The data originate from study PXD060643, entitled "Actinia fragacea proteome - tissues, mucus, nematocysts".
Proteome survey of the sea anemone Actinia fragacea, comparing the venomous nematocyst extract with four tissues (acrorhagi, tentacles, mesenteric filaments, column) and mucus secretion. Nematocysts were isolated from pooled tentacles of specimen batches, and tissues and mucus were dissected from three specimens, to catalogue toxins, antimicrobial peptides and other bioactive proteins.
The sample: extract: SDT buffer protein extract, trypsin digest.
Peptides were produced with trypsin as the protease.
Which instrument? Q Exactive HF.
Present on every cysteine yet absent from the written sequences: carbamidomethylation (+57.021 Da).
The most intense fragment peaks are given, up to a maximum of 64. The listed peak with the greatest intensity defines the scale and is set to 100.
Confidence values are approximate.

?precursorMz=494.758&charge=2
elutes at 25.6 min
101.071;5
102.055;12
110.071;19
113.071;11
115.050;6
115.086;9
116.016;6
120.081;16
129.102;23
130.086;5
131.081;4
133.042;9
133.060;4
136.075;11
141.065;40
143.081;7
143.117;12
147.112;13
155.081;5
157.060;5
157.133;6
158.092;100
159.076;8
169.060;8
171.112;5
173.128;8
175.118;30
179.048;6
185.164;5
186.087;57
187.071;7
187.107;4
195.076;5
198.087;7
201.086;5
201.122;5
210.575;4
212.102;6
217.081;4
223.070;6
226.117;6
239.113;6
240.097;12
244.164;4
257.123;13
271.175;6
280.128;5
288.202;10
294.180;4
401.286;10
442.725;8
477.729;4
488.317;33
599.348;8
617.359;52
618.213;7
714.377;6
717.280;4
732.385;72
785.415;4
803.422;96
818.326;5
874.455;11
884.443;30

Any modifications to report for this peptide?
No, none to report.

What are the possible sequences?
NAADESLLR
Assignment confidence: confident

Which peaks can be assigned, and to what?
[(102.055, "immonium E"), (115.086, "internal-AA-28"), (143.081, "internal-AA"), (158.092, "a2"), (159.076, "internal-AD-28"), (169.060, "b2-17"), (173.128, "internal-SL-28"), (175.118, "y1"), (186.087, "b2"), (187.071, "internal-AD"), (201.122, "internal-SL"), (217.081, "internal-ES"), (239.113, "b3-18"), (240.097, "b3-17"), (257.123, "b3"), (271.175, "y2-17"), (288.202, "y2"), (401.286, "y3"), (488.317, "y4"), (599.348, "y5-18"), (617.359, "y5"), (714.377, "y6-18"), (732.385, "y6"), (785.415, "y7-18"), (803.422, "y7"), (874.455, "y8")]